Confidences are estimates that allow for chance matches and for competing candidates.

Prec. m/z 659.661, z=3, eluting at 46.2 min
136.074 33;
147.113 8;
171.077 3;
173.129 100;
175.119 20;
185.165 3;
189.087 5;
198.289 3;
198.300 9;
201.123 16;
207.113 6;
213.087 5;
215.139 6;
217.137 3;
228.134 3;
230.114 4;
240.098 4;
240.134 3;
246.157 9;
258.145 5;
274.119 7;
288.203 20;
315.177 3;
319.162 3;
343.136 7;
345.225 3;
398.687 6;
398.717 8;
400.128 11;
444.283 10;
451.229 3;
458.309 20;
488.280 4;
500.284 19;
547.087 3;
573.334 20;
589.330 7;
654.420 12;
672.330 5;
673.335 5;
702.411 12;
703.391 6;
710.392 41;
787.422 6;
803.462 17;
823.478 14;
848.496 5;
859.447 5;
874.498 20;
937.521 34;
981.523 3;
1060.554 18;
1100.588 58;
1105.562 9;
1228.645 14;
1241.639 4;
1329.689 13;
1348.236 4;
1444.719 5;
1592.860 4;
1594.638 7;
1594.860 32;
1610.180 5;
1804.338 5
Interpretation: SIGSSTDTQYNIHDLVAR (99%)
Mods: none
Calculated monoisotopic mass: 1975.9599 Da
Cleavages seen: 14 of 17
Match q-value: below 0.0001
Stretches of unproven order: S1-I2, S4-T6
Marked peaks: 173.13: a2; 1100.59: y9; 710.39: y6; 937.52: y8; 136.07: Y immonium; 175.12: y1; 458.31: y4; 573.33: y5; 201.12: b2; 823.48: y7; 1228.65: y10; 1329.69: y11; 246.16: y2; 1444.72: y12; 258.15: b3; 189.09: int ST; 230.11: int TQ; 345.23: y3; 171.08: int ST-H2O; 228.13: int NI; 240.13: b3-H2O

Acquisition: Species: Schistosoma mansoni. Sample conditions: material: esophageal fragment; time: adult, 45 days after mouse infection. The protein sample was treated with trypsin for digestion.